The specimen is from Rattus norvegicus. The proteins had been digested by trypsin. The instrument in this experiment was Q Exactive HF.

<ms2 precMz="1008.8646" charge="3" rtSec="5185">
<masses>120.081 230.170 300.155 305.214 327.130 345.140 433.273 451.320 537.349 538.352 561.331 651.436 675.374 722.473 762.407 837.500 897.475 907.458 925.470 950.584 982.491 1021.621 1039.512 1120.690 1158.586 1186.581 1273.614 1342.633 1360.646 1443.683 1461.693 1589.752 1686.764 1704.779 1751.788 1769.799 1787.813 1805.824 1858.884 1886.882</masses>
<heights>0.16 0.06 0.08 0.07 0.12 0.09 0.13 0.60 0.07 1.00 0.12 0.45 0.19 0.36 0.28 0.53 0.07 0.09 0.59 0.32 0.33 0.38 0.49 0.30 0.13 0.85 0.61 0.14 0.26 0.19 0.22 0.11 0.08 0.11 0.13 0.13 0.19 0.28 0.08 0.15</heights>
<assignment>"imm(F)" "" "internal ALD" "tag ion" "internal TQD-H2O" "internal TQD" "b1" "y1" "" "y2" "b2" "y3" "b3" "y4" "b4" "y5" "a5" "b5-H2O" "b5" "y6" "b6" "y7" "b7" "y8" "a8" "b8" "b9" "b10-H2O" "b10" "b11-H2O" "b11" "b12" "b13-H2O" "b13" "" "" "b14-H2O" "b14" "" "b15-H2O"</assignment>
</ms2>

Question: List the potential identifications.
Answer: [+304.2071]-QQNSYGGFSSTQDTVVALDALSK[+304.2071] (confidence 0.99)